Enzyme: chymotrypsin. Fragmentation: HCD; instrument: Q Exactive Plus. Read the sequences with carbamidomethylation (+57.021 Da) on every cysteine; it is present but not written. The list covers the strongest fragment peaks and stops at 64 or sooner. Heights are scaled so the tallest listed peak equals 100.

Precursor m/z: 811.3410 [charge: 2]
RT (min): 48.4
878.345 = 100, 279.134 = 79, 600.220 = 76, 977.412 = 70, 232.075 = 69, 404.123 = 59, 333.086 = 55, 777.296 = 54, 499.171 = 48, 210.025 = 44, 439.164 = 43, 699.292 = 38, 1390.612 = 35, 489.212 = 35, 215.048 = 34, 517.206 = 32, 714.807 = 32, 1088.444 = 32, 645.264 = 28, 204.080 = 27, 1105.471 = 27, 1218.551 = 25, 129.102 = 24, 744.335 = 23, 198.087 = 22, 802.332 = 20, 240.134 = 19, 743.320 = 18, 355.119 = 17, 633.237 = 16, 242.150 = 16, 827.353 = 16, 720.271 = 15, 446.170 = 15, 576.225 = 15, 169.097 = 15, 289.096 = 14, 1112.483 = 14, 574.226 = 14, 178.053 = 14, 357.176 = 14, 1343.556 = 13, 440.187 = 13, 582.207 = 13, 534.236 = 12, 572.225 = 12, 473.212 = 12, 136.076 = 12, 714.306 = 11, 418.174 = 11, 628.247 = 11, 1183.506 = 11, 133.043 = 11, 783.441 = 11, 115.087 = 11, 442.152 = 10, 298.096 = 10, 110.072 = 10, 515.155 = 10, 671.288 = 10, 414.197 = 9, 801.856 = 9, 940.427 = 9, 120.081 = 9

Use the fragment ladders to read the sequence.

The precursor ion at m/z 811.3410 carries charge 2+, so its neutral mass is 1620.667 Da.

y series read C-terminus first; origin at water plus a proton (19.018):
y2 279.134: +260.116 = a gap (could be L/I + M(+15.99), or P + Y, in either order)
y3 439.164: +160.030 = C(+57.02)
y4 576.225: +137.061 = H
y5 633.237: +57.012 = G
y6 720.271: +87.034 = S
y7 777.296: +57.025 = G
y8 878.345: +101.049 = T
y9 977.412: +99.067 = V
y10 1105.471: +128.059 = Q
y11 1218.551: +113.080 = L/I
y13 1390.612: +172.061 = a gap (could be D + G, in either order)
From the end of the y ladder to the whole peptide (MH+): 231.06 = a gap (could be A + C(+57.02), in either order)

Take a proton (1.007) as the start and read the b series from the N-terminus:
b2 232.075: +231.068 = a gap (could be A + C(+57.02), in either order)
b3 289.096: +57.021 = G
b4 404.123: +115.027 = D
b5 517.206: +113.083 = L/I
b6 645.264: +128.058 = Q
b7 744.335: +99.071 = V
b(n) 1183.506: +439.171 = unidentified residues
b(n) 1343.556: +160.050 = C(+57.02)
Last b ion to MH+ minus water: 260.11 = a gap (could be L/I + M(+15.99), or P + Y, in either order)

Result: [231.068]GDLQVTGSGHC[260.116], incomplete where a mass is shown. Read L as L or I.

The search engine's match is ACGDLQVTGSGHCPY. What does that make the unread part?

Gap 231.068 -> AC[Carbamidomethyl] (231.068)
Gap 260.116 -> PY (260.116)
Peptide mass: 1620.666 Da (calculated).

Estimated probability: 99%
Fragment matches: 110.072 immonium H; 133.043 immonium C(cam); 136.076 immonium Y; 204.080 a2; 232.075 b2; 242.150 int LQ; 279.134 y2; 289.096 b3; 298.096 int HC; 333.086 int CGD; 355.119 int GHC; 357.176 int DLQ; 404.123 b4; 414.197 int GDLQ; 439.164 y3; 442.152 int SGHC; 446.170 int CGDL; 489.212 y9 2+; 517.206 b5; 576.225 y4; 628.247 b6-NH3; 633.237 y5; 645.264 b6; 720.271 y6; 744.335 b7; 777.296 y7; 802.332 precursor-H2O 2+; 878.345 y8; 977.412 y9; 1088.444 y10-NH3; 1105.471 y10; 1183.506 b12; 1218.551 y11; 1343.556 b13; 1390.612 y13